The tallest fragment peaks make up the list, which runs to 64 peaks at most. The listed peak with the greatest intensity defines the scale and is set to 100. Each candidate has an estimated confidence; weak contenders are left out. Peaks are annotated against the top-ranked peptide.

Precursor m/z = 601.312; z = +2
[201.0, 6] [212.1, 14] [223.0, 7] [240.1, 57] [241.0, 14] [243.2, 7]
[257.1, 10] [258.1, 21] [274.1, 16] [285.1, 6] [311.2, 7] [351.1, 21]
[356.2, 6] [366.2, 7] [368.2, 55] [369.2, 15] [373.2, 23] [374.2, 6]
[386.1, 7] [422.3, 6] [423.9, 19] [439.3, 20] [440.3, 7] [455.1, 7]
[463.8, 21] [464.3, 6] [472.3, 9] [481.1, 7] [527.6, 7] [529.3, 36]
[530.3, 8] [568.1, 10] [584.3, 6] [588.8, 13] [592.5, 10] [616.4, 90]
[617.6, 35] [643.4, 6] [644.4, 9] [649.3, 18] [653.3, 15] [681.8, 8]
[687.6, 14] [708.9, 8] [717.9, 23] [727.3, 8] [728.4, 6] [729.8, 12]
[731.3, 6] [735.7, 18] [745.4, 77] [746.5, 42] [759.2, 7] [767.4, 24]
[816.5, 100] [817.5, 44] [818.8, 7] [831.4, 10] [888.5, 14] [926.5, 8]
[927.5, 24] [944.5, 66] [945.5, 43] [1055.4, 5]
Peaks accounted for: 274.1 [y2 +VR] | 373.2 [y3 +V] | 472.3 [y4 +V] | 529.3 [y5 +G] | 616.4 [y6 +S] | 745.4 [y7 +E] | 816.5 [y8 +A] | 944.5 [y9 +Q] | 258.1 [b2 +EQ] | 386.1 [b3 +Q] | 356.2 [y3-NH3] | 926.5 [y9-H2O] | 927.5 [y9-NH3] | 463.8 [y9-H2O++] | 1055.4 [y10-NH3] | 240.1 [b2-H2O] | 368.2 [b3-H2O] | 439.3 [b4-H2O] | 592.5 [precursor-H2O++] | 374.2 [y3 isotope] | 530.3 [y5 isotope] | 617.6 [y6 isotope] | 746.5 [y7 isotope] | 817.5 [y8 isotope] | 945.5 [y9 isotope]
Leading candidate: EQQAESGVVVR, 99%
Modifications: none | Formula: C49H84N16O19 | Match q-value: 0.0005 | Cleavage: one end was not made by the enzyme | Stretches of unproven order: E1-Q2, V10-R11

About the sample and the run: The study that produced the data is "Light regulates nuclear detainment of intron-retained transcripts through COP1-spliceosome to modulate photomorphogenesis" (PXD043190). Sample species: Arabidopsis thaliana. Sample details: genotype: DCS5 overexpression (YFP tag); treatment: immunoprecipitation bait DCS5 (YFP tag). The digest was prepared with trypsin. Mass spectrometer: Orbitrap Fusion. Fragmentation method: HCD. The fragment scans are low resolution (about ±0.5 m/z).